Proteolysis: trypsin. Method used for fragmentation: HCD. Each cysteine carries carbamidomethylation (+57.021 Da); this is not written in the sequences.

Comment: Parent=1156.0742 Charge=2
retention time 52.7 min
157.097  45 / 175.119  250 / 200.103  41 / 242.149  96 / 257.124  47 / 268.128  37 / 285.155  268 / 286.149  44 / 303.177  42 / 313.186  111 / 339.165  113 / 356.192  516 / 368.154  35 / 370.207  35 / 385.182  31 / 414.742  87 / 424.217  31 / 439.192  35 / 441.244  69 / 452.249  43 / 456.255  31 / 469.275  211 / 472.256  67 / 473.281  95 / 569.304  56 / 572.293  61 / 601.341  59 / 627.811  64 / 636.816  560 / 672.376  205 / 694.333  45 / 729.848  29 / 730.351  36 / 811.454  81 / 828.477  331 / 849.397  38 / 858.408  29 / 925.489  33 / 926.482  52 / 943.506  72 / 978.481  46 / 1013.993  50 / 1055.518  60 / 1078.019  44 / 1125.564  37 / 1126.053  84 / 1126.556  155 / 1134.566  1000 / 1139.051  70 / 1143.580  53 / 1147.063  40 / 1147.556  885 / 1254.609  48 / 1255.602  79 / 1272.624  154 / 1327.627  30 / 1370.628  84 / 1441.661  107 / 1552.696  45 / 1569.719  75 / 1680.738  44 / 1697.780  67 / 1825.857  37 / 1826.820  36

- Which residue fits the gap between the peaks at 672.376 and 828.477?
  The step is 156.101; arginine (R) has residue mass 156.101 and matches it.

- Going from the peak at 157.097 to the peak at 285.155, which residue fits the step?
  The separation is 128.058, consistent with glutamine (Q) at residue mass 128.059.

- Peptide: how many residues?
  Number of residues: 20.

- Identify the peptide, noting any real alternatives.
  1. (+43.01)-IQALQQQADEAEDRAQGLQR (confidence 0.99)

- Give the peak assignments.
  157.097 → b(1)
175.119 → y(1)
200.103 → int. QA
242.149 → int. LQ
257.124 → int. QQ
268.128 → b(2)-NH3
285.155 → b(2)
286.149 → y(2)-NH3
303.177 → y(2)
313.186 → int. QAL
339.165 → b(3)-NH3
356.192 → b(3)
370.207 → int. LQQ
385.182 → int. QQQ
441.244 → int. QALQ
452.249 → b(4)-NH3
456.255 → y(4)-NH3
469.275 → b(4)
473.281 → y(4)
572.293 → y(10)^2
601.341 → y(5)
627.811 → y(11)-H2O^2
636.816 → y(11)^2
672.376 → y(6)
694.333 → y(12)^2
729.848 → y(13)^2
730.351 → y(13)^2+i
811.454 → y(7)-NH3
828.477 → y(7)
849.397 → y(15)-NH3^2
925.489 → y(8)-H2O
926.482 → y(8)-NH3
943.506 → y(8)
978.481 → y(17)^2
1013.993 → y(18)^2
1055.518 → y(9)-NH3
1078.019 → y(19)^2
1125.564 → y(10)-H2O
1126.556 → y(10)-NH3
1143.580 → y(10)
1147.063 → parent-H2O^2
1147.556 → parent-NH3^2
1254.609 → y(11)-H2O
1255.602 → y(11)-NH3
1272.624 → y(11)
1370.628 → y(12)-NH3
1441.661 → y(13)-NH3
1569.719 → y(14)-NH3
1697.780 → y(15)-NH3

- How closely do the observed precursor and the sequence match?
  Calculated m/z 1156.0729 implies an error of +1.1 ppm.

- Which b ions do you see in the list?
  b1, b2, b3 and b4.